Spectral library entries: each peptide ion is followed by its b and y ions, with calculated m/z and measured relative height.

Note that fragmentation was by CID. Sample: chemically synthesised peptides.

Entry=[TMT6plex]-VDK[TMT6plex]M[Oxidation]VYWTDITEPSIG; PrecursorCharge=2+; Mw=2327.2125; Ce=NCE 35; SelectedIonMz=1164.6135
#MZ|Height|annotation
373.208|3|y4
444.266|5|b2
749.412|3|b8++
801.523|1|b3
806.926|28|b9++
831.409|11|y8
863.468|27|b10++
913.992|11|b11++
932.457|3|y9
948.559|2|b4
978.513|100|b12++
1027.039|5|b13++
1047.627|4|b5
1070.555|10|b14++
1118.536|23|y10
1127.098|4|b15++
1210.691|5|b6
1396.770|4|b7
1497.818|2|b8
1612.844|3|b9
1725.929|4|b10
1826.976|2|b11
1884.961|1|y14
1956.019|9|b12
END

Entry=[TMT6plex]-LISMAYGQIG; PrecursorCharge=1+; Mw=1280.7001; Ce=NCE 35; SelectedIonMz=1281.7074
#MZ|Height|annotation
456.338|11|b2
543.370|16|b3
674.411|24|b4
745.448|52|b5
908.511|46|b6
965.533|25|b7
1093.591|100|b8
1206.675|79|b9
END

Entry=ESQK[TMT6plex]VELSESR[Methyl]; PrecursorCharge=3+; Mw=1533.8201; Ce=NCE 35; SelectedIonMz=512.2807
#MZ|Height|annotation
189.135|8|y1
217.082|2|b2
246.624|2|y4++
276.167|14|y2
303.166|6|y5++
345.140|5|b3
351.703|18|b4++
367.688|5|y6++
401.237|41|b5++
405.209|26|y3
417.222|6|y7++
465.758|64|b6++
492.241|94|y4
522.300|13|b7++
565.816|13|b8++
595.851|17|y8++
605.325|100|y5
630.338|5|b9++
659.880|12|y9++
673.854|15|b10++
702.398|5|b4
703.396|6|y10++
734.368|83|y6
801.467|2|b5
833.436|15|y7
END

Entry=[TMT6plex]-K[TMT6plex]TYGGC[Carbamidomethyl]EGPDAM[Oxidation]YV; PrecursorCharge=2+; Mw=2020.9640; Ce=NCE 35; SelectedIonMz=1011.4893
#MZ|Height|annotation
587.428|6|b1
614.249|1|y5
627.831|9|b7++
656.342|5|b8++
688.476|1|b2
704.868|4|b9++
711.302|1|y6
762.382|100|b10++
768.323|4|y7
797.900|27|b11++
851.539|4|b3
871.418|35|b12++
908.561|3|b4
952.950|14|b13++
965.582|4|b5
1125.613|4|b6
1254.655|15|b7
1311.677|8|b8
1435.550|1|y13
1523.756|4|b10
1594.794|4|b11
END

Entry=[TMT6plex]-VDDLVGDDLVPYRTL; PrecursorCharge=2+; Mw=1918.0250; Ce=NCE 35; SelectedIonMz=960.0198
#MZ|Height|annotation
329.239|4|b1
444.266|19|b2
488.777|3|y8++
559.292|49|b3
649.367|2|y5
672.377|15|b4
748.435|18|y6
771.445|17|b5
795.904|2|y14++
828.466|6|b6
843.949|9|b13++
861.519|100|y7
943.493|29|b7
976.546|26|y8
1058.520|75|b8
1091.573|2|y9
1148.595|12|y10
1171.604|18|b9
1247.663|6|y11
1360.747|24|y12
1475.774|9|y13
1590.801|4|y14
END

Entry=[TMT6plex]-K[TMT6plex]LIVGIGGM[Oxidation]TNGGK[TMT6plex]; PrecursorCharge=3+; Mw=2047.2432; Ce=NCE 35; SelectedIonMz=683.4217
#MZ|Height|annotation
294.218|3|b1++
350.760|7|b2++
376.276|9|y1
407.302|18|b3++
433.297|100|y2
456.836|25|b4++
485.347|29|b5++
490.319|21|y3
540.289|1|y9++
541.889|40|b6++
568.800|4|y10++
570.399|21|b7++
587.428|4|b1
598.910|18|b8++
604.362|18|y4
618.334|3|y11++
672.428|16|b9++
700.512|4|b2
705.409|16|y5
722.952|15|b10++
731.418|3|y13++
779.973|10|b11++
808.484|84|b12++
813.596|7|b3
836.995|4|b13++
852.445|3|y6
909.466|7|y7
912.665|9|b4
966.488|10|y8
969.686|4|b5
1082.770|7|b6
1136.593|4|y10
1139.792|3|b7
1196.813|3|b8
1235.661|1|y11
END

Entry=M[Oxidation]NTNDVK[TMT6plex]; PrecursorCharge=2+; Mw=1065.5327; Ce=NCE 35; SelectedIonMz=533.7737
#MZ|Height|annotation
262.086|20|b2
363.133|10|b3
376.276|100|y1
403.234|4|y5++
460.256|4|y6++
475.344|36|y2
477.176|10|b4
590.371|20|y3
592.203|21|b5
691.272|21|b6
704.414|28|y4
805.462|25|y5
919.505|2|y6
END

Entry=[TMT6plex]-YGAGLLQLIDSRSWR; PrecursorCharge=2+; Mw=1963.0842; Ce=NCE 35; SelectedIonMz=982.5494
#MZ|Height|annotation
361.198|2|y2
393.234|3|b1
448.230|3|y3
450.255|4|b2
516.783|3|y8++
521.292|5|b3
578.314|7|b4
580.812|1|y9++
604.331|1|y4
691.363|71|y5
693.896|2|y11++
722.407|2|y12++
757.926|2|y13++
758.938|4|b12++
786.436|3|y14++
802.454|4|b13++
804.482|12|b6
806.390|23|y6
895.494|18|b14++
919.474|4|y7
932.540|28|b7
1045.624|13|b8
1158.708|10|b9
1160.617|2|y9
1273.701|100|y10
1360.767|1|b11
1516.869|5|b12
1571.865|1|y14
1603.901|2|b13
1789.980|5|b14
END